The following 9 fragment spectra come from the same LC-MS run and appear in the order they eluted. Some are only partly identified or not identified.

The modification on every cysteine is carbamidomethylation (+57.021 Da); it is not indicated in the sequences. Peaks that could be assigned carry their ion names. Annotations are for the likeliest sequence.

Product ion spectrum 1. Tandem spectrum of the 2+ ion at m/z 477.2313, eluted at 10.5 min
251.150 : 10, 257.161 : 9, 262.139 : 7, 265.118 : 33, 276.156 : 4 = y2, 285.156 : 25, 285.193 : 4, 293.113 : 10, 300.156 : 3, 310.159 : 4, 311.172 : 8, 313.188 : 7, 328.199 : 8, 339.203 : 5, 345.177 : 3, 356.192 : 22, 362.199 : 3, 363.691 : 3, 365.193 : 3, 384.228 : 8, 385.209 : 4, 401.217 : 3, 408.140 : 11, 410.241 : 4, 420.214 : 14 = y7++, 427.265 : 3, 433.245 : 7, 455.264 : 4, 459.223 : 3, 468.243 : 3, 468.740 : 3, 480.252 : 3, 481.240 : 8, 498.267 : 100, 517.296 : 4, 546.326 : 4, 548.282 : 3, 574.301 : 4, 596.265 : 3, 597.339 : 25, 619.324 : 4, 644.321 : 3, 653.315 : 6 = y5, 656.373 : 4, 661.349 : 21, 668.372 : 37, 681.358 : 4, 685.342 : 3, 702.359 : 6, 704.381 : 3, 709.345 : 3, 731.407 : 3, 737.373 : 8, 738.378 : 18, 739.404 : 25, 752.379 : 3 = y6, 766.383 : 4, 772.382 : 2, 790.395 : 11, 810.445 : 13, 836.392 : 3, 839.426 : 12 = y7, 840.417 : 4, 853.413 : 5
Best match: NSVYVDEK
Confidence: 0.75
Measured neutral mass: 952.448 Da
Probable co-eluting peptide: AAAAAVPPER (2+, m/z 476.76): 285.16 b4; 356.19 b5; 401.22 y3; 455.26 b6; 498.27 y4; 597.34 y5; 668.37 y6; 810.45 y8

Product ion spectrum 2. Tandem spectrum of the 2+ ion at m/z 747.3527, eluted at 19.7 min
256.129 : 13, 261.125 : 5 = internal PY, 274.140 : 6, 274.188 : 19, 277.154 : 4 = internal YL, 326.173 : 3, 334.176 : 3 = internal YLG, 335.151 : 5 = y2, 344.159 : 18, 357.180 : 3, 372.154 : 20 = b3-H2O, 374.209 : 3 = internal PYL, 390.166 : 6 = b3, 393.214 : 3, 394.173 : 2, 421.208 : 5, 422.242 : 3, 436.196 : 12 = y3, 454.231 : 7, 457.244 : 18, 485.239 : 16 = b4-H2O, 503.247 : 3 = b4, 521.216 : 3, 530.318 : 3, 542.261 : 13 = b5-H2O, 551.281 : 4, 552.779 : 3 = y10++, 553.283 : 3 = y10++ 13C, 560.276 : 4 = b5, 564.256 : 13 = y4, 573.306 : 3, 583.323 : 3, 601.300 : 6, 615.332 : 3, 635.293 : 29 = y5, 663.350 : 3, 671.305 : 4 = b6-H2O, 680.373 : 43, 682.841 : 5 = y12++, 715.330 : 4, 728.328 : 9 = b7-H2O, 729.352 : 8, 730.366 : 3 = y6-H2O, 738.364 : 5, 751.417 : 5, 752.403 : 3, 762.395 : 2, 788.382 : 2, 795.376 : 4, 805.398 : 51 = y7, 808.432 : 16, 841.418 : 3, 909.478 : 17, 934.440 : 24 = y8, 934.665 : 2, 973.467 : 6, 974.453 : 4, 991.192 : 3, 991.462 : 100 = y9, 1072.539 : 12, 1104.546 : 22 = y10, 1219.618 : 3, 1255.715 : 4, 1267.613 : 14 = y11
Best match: EPYLGEGLAQTCR
Confidence: 0.99
Modified residues: only the fixed ones | Chemical formula: C63H100N18O22S | Matched intensity: 58% | Bonds covered: 10 of 12 | Measured neutral mass: 1492.691 Da
Probable co-eluting peptide: TTAFYTGAPPPDVR (2+, m/z 746.87): 274.14 b3; 274.19 y2; 421.21 b4; 583.32 y5; 680.37 y6; 808.43 y8; 909.48 y9; 1072.54 y10; 1219.62 y11

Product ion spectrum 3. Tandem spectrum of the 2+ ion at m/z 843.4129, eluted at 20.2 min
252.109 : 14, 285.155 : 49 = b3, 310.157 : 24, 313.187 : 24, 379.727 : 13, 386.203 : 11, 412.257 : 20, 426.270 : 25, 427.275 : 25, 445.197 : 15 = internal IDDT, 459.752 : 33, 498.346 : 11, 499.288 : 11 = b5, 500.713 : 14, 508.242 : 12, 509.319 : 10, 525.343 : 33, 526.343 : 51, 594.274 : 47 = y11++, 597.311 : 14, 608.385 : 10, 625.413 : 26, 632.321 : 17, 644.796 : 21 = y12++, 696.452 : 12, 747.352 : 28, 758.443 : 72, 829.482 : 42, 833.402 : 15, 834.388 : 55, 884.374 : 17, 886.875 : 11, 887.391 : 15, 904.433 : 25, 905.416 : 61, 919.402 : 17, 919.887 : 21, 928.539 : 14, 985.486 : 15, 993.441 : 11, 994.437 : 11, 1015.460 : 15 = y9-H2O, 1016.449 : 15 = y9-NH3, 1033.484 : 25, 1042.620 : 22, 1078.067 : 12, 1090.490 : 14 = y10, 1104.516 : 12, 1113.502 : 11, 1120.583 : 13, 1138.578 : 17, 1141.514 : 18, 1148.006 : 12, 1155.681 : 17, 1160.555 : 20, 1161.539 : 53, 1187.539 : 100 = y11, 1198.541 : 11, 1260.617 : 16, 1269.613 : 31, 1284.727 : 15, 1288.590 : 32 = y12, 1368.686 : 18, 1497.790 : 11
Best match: VNAITPGPIDDTEGMR
Confidence: 0.90
Modified residues: none | Chemical formula: C70H116N20O26S | Matched intensity: 21% | Bonds covered: 4 of 15 | Measured neutral mass: 1684.811 Da
Probable co-eluting peptide: VKPGNPLDTDTMVGAQASNDQLEK (3+, m/z 843.41): 833.40 y7; 904.43 y8; 1138.58 b11; 1160.56 y11; 1269.61 b12; 1368.69 b13

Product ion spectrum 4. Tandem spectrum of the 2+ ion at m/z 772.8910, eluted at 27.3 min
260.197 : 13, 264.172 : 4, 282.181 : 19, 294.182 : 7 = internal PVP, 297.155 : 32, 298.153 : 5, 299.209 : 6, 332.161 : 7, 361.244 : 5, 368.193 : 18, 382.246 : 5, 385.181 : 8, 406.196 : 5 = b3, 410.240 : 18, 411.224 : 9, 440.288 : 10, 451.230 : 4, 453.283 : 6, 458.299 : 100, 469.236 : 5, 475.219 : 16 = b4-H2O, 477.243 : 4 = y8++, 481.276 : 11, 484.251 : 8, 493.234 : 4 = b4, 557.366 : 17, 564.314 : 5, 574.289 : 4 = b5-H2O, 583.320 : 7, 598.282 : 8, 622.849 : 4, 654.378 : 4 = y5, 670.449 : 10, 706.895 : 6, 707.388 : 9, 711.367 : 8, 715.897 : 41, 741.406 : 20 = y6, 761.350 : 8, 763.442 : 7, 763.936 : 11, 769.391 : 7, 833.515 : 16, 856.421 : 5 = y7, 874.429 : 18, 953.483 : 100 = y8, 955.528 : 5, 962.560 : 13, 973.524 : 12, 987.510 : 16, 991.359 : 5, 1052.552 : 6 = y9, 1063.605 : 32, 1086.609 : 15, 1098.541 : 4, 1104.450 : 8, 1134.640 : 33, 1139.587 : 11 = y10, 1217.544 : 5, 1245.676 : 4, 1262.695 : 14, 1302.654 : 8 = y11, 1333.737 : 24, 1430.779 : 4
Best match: LEYSVPDSPVPWR
Confidence: 0.99
Modified residues: none | Chemical formula: C72H105N17O21 | Matched intensity: 23% | Bonds covered: 7 of 12 | Measured neutral mass: 1543.767 Da
Probable co-eluting peptide: LPAQATEYIVPTLK (2+, m/z 772.44): 260.20 y2; 282.18 b3; 361.24 y3; 410.24 b4; 458.30 y4; 481.28 b5; 557.37 y5; 670.45 y6; 711.37 b7; 833.52 y7; 874.43 b8; 962.56 y8; 987.51 b9; 1063.61 y9; 1134.64 y10; 1262.70 y11; 1333.74 y12

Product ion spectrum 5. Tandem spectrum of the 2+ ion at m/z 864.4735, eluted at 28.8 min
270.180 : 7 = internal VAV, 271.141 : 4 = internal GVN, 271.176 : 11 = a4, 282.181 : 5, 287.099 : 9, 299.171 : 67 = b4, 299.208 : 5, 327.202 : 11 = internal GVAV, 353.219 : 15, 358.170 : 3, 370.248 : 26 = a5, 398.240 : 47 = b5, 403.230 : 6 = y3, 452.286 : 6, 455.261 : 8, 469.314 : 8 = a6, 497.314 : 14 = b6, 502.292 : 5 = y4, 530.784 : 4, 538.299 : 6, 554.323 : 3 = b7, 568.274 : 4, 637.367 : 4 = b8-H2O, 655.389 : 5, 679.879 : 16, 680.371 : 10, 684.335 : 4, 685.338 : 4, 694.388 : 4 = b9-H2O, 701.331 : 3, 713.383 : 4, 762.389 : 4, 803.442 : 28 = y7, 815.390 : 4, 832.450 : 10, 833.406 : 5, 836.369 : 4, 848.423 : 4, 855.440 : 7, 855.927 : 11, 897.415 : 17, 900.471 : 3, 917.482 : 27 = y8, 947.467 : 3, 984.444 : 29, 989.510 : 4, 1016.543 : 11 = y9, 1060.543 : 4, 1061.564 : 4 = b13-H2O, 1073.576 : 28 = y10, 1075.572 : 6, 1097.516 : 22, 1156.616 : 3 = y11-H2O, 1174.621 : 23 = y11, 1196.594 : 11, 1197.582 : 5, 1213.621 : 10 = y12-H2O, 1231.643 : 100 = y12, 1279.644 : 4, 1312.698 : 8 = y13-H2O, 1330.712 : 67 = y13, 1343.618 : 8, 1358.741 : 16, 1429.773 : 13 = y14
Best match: AGVAVVGTGVNPGFVLDR
Confidence: 0.99
Modified residues: none | Chemical formula: C77H126N22O23 | Matched intensity: 65% | Bonds covered: 10 of 17 | Measured neutral mass: 1726.932 Da

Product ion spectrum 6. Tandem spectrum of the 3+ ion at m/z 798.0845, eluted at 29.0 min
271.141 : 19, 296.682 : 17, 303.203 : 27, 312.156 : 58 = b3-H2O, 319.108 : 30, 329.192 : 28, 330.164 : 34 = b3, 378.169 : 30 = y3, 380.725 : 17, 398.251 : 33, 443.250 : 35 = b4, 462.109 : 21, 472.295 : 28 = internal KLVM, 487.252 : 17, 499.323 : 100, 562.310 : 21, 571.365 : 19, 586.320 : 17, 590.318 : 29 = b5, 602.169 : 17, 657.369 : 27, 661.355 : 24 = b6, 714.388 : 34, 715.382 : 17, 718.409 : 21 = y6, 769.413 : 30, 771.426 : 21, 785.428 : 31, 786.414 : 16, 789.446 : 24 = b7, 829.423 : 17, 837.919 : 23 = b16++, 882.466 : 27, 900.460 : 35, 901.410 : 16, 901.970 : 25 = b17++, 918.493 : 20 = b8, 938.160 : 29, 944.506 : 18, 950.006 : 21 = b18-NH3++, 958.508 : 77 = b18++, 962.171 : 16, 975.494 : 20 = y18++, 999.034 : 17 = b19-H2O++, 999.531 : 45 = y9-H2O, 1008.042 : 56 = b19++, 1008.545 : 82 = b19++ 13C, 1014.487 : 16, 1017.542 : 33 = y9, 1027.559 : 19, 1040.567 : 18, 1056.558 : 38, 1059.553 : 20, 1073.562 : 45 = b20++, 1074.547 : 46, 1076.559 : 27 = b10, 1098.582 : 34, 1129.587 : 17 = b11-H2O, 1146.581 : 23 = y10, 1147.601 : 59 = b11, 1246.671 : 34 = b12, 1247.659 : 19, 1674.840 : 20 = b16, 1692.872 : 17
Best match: VTELFAKEGTAVENNAKLVMVE
Confidence: 0.99
Modified residues: none | Chemical formula: C105H174N26O35S | Matched intensity: 50% | Bonds covered: 15 of 21 | Measured neutral mass: 2391.232 Da

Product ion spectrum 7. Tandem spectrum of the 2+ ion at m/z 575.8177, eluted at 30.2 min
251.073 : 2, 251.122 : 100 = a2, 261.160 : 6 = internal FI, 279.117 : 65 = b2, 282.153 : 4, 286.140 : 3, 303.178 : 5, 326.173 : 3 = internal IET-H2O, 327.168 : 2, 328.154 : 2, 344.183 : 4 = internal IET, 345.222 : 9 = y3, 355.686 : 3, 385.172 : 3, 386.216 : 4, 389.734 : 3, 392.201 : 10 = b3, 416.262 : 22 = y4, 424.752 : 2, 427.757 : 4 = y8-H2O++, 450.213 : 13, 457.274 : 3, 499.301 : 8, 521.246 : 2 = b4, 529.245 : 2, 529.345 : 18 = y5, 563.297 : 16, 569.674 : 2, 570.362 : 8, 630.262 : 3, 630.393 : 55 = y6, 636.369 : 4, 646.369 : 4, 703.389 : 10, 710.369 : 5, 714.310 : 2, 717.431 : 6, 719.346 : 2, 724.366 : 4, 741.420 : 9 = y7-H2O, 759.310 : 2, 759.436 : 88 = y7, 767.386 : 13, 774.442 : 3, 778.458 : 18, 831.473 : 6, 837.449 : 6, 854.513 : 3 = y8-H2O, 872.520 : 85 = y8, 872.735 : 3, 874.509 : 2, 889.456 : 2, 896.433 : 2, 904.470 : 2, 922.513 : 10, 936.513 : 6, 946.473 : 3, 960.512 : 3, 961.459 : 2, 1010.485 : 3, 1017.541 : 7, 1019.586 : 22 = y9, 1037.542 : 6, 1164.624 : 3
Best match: MFIETLALGR
Confidence: 0.99
Modified residues: none | Chemical formula: C52H87N13O14S | Matched intensity: 69% | Bonds covered: 7 of 9 | Measured neutral mass: 1149.621 Da
Probable co-eluting peptide: KLGTGLFGGEGFIM[Oxidation]QR (3+, m/z 576.30): 303.18 y2; 450.21 y3; 457.27 b5; 563.30 y4; 570.36 b6; 710.37 y5; 717.43 b7; 767.39 y6; 831.47 b9; 896.43 y7; 960.51 b10; 1017.54 b11

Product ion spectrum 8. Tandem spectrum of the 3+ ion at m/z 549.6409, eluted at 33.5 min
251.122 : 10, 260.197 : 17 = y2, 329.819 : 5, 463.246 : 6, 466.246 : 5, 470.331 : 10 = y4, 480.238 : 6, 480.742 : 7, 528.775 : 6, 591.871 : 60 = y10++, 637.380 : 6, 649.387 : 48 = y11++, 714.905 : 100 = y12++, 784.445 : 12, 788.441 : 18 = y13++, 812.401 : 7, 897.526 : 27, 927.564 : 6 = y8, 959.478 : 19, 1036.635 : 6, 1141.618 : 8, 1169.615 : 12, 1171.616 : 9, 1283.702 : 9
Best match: AFMDVRPVNFPLLK
Confidence: 0.99
Modified residues: none | Chemical formula: C78H123N19O18S | Matched intensity: 62% | Bonds covered: 7 of 13 | Measured neutral mass: 1645.901 Da

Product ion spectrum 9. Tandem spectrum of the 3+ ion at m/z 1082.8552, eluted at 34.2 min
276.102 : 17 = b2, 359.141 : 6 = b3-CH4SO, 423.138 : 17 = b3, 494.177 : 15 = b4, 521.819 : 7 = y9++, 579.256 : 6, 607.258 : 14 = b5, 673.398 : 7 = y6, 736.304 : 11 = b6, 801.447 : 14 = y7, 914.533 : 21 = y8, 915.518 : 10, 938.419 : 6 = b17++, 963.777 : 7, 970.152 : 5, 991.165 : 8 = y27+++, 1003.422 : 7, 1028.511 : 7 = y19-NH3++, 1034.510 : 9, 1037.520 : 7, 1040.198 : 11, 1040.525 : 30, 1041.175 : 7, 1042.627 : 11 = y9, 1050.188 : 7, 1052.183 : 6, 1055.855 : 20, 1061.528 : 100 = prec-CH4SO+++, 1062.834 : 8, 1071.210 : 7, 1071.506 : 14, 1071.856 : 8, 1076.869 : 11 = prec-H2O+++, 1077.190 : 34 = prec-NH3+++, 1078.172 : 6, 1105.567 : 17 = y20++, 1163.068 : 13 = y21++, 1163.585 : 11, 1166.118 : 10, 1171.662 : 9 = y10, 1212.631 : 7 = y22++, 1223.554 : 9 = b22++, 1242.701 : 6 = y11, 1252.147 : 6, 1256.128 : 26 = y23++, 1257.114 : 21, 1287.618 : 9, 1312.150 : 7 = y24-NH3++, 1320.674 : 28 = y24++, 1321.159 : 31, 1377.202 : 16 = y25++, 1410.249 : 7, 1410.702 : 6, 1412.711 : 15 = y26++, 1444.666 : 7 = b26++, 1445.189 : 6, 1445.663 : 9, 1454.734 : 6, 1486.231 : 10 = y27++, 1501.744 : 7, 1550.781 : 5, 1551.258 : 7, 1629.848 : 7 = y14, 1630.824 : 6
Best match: M[Oxidation]QM[Oxidation]ALESVDHTAASIEEEAEKIQANELVK
Confidence: 0.99
Modified residues: oxidation on M1 and oxidation on M3 | Chemical formula: C135H224N36O52S2 | Matched intensity: 60% | Bonds covered: 17 of 28 | Measured neutral mass: 3245.544 Da

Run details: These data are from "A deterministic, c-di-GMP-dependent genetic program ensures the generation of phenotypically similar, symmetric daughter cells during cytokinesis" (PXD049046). The sample is from Myxococcus xanthus. Sample details: material: cells; treatment: biotin 100 µM and cephalexin 35 µg/ml; time: 4 h; medium: 1% CTT liquid medium; extract: streptavidin enrichment of biotinylated proteins, on-bead tryptic digest. The digesting enzyme was trypsin. The instrument was Orbitrap Exploris 480, and the fragmentation method was HCD.